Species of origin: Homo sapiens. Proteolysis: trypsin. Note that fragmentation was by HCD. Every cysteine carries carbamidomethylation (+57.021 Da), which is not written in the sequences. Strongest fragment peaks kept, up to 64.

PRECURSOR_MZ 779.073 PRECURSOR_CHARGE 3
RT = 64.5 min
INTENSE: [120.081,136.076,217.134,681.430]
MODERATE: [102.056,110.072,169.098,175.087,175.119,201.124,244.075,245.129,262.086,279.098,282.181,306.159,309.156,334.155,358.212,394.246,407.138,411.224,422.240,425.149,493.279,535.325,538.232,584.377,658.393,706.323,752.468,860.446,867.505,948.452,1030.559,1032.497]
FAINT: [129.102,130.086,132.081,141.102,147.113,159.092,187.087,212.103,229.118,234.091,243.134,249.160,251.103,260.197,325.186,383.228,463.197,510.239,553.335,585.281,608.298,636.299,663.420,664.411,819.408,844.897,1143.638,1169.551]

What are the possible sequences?
CTYLPALEPFLYDAPPNILK - almost certain

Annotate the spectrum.
- immonium E, 102.056
- immonium F, 120.081
- y1-H2O+, 129.102
- y1-NH3+, 130.086
- immonium Y, 136.076
- PA-CO internal, 141.102
- y1+, 147.113
- PA internal, 169.098
- PN internal, 212.103
- PF-CO internal, 217.134
- a2+, 234.091
- LE internal, 243.134
- b2-H2O+, 244.075
- PF internal, 245.129
- YD-CO internal, 251.103
- y2+, 260.197
- b2+, 262.086
- YD internal, 279.098
- LPA internal, 282.181
- PPN internal, 309.156
- PNI internal, 325.186
- PFL internal, 358.212
- b3-H2O+, 407.138
- PALE internal, 411.224
- PPNI internal, 422.240
- b3+, 425.149
- a4+, 510.239
- PPNIL internal, 535.325
- b4+, 538.232
- y5+, 584.377
- PFLYD internal, 636.299
- y6+, 681.430
- b6+, 706.323
- y7+, 752.468
- b7+, 819.408
- b8+, 948.452
- y9+, 1030.559
- y10+, 1143.638

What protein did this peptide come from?
Sperm-associated antigen 6 (SPAG6, O75602), residues 411 to 430.

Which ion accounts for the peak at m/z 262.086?
m/z 262.086 = b2+; the first 2 residues (CT), charge 1+.

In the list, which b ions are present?
b2, b3, b4, b6, b7 and b8.